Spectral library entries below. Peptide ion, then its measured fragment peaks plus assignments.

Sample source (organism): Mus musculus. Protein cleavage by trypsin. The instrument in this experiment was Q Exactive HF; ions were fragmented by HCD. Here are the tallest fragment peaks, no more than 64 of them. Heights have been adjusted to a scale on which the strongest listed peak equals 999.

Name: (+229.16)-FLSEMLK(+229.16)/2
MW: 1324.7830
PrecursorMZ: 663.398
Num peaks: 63
120.081 106 immonium F
132.978 22
158.093 34
173.149 40
175.119 52
175.157 50
186.154 28
188.160 130
189.381 23
200.890 22
208.707 18
213.503 350
213.510 130
214.138 22
218.255 21
227.230 21
230.170 999 whole tag
230.177 73
245.124 26
248.181 107
261.090 53
262.151 22
294.930 24
301.430 149
319.198 24
323.909 27
331.218 49
348.123 32 internal SEM
349.243 160 a1+
376.276 250 y1+
376.895 21
377.238 309 b1+
401.805 21
418.066 21
422.603 23
430.816 32
462.327 41 a2+
464.298 24
479.875 25
489.361 88 y2+
490.322 141 b2+
496.867 23
577.354 44 b3+
620.400 86 y3+
634.614 23
678.402 32 a4+
680.344 25
704.386 118
706.398 210 b4+
749.445 33 y4+
750.965 21
823.457 26
836.474 120 y5+
837.438 141 b5+
851.452 97
942.702 24
949.558 34 y6+
950.520 47 b6+
1096.629 29
1104.209 25
1168.663 51
1169.601 26
1169.668 52
Assignment confidence: firm, 99%

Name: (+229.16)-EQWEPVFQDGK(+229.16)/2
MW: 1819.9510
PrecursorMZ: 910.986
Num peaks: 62
120.081 107 immonium F
136.076 34
138.055 29
157.374 31
159.092 36 immonium W
160.043 31
162.655 28
169.133 30 internal PV-CO
173.150 60
175.119 70
178.053 66
181.404 30
186.153 50
188.160 65
197.128 42 internal PV
210.025 52
210.101 31
211.101 26
230.170 999 whole tag
230.176 98
248.181 465
248.187 39
288.203 30
301.430 262
307.555 31
324.685 27
331.218 177 a1+
343.159 31
350.195 53
359.212 390 b1+
368.009 29
370.237 28
375.354 28
376.239 32
376.276 71 y1+
382.167 42
413.379 28
417.218 35
433.297 719 y2+
443.237 44
447.857 29
459.276 145 a2+
464.550 30
487.271 551 b2+
548.324 130 y3+
583.017 33
587.283 35 internal PVFQD
645.354 183 a3+
673.352 178 b3+
676.382 69 y4+
724.100 67
734.722 30
774.397 128 a4+
802.393 389 b4+
818.768 33
823.451 143 y5+
885.727 31
899.446 108 b5+
925.590 37
1019.573 285 y7+
1090.955 32
1147.885 31
Assignment confidence: firm, 99%

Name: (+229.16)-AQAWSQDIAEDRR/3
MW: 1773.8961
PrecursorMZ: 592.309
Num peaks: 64
120.081 85
132.081 50
134.993 36
136.076 125
136.590 30
158.092 108 y1-NH3+
159.092 729 immonium W
166.114 195 y2++
175.119 795 y1+
181.061 34
185.129 40 internal IA
187.087 49
188.160 31
200.103 85 internal QA
201.087 30 internal AE
201.123 38
216.098 85 internal SQ
230.170 530 whole tag
230.176 34
244.093 81 internal QD
248.181 999
248.187 73
254.161 33
271.188 33
273.212 143 a1+
301.207 205 b1+
301.423 241
301.433 66
313.209 89 y2-H2O+
314.098 80
314.194 183 y2-NH3+
331.125 45 internal SQD
331.220 161 y2+
345.197 88
350.195 82
376.276 106
380.209 84 y6++
382.167 100
401.177 29 internal EDR
401.271 122 a2+
429.221 36 y3-NH3+
429.266 566 b2+
446.245 28 y3+
472.309 192 a3+
497.227 314
500.303 609 b3+
586.296 33
603.309 100
629.299 123 y5-NH3+
638.307 32 y10++
644.356 30
658.387 95 a4+
686.382 216 b4+
699.377 28
725.450 52
725.481 37
742.385 41 y6-NH3+
755.403 30 b5-H2O+
773.415 79 b5+
813.761 28
839.490 34
1016.502 147 b7+
1025.559 31
1029.559 32
Assignment confidence: firm, 99%

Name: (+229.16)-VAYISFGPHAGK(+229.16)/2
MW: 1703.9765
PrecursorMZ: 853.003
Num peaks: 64
120.081 33 immonium F
136.076 103 immonium Y
173.150 35
175.119 26
175.156 21
186.153 112
188.160 82
195.088 30
199.528 23
207.112 27
207.124 35 internal PH-CO
230.171 999 whole tag
230.177 53
235.119 39 internal PH
248.181 143
255.145 22
272.172 22
273.213 26
274.130 34
286.151 21
292.140 36 internal GPH
301.244 166 a1+
301.428 370
310.115 19
329.238 213 b1+
344.213 36
350.195 23
376.276 108 y1+
382.166 26
384.050 19
400.276 312 b2+
426.291 28
433.297 245 y2+
472.272 40
504.335 220 y3+
524.489 21
535.345 80 a3+
541.320 69
543.309 36
547.340 31
552.772 21
563.340 264 b3+
641.394 23 y4+
648.428 41 a4+
656.346 170
656.393 33
676.423 114 b4+
729.872 133
738.446 116 y5+
745.448 29 b5-H2O+
754.253 21
759.418 76
763.458 75 b5+
769.431 73
795.469 134 y6+
872.500 44
942.536 36 y7+
967.546 89 b7+
985.582 34
1029.567 44 y8+
1100.608 32
1103.972 20
1549.867 31
1634.140 22
Assignment confidence: good, 90%

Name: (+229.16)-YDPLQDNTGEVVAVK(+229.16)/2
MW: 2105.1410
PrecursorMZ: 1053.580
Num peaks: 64
123.781 23
136.375 23
159.091 22
164.739 22
173.150 31
175.119 42
176.160 25
179.176 24
186.153 28
188.160 51
196.704 23
211.144 29 internal PL
222.136 24
230.170 953 whole tag
230.176 103
231.266 25
244.093 43 internal QD
248.181 133
259.816 23
274.545 21
301.423 275
305.000 24
339.203 99 internal PLQ
365.238 115 a1+
376.275 432 y1+
387.189 25 internal TGEV
393.233 196 b1+
403.274 25
410.260 32
418.251 23
436.276 88
442.156 30
446.244 42
454.228 34 internal DPLQ
459.563 23
475.344 181 y2+
477.323 37
508.261 999 b2+
546.381 213 y3+
600.342 22
605.314 49 b3+
631.674 23
645.451 167 y4+
658.398 40
690.402 128 a4+
718.396 141 b4+
724.533 107
744.519 32 y5+
748.326 26
750.346 23
808.777 25
816.500 23
830.540 27
846.456 95 b5+
931.581 30
961.482 119 b6+
1145.670 37 y9+
1351.928 28
1362.635 115 b10+
1379.245 27
1551.409 33
1557.322 26
1599.901 25
1983.083 33
Assignment confidence: firm, 99%

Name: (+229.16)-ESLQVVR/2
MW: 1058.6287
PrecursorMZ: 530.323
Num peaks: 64
134.993 20
136.076 94
142.098 71
148.072 21
157.108 31 y1-H2O+
158.092 140 y1-NH3+
171.150 30
173.149 28
175.119 635 y1+
176.160 22
186.153 38
188.160 71
192.015 36
199.144 20
200.139 22
201.123 40
210.025 24
229.167 21
230.170 538 whole tag
230.177 74
247.178 109
247.184 22
247.197 24
248.181 999
248.187 75
257.161 95 y2-NH3+
274.187 30 y2+
290.182 87
301.430 136
329.182 84 internal SLQ
331.218 95 a1+
334.200 22
345.226 19
350.195 79
358.229 39
359.213 83 b1+
373.256 20 y3+
376.276 93
382.167 25
388.239 34
398.162 22
418.249 20 a2+
428.251 24 internal SLQV
432.266 19
445.262 35
446.245 197 b2+
472.191 116
487.307 19
512.184 245
559.329 332 b3+
576.356 89
614.397 31 y5+
652.611 20
659.394 72 a4+
687.388 478 b4+
701.431 160 y6+
725.222 30
741.432 21
758.461 20 a5+
786.456 135 b5+
830.471 29
884.481 20
901.509 171
902.509 192
Assignment confidence: firm, 99%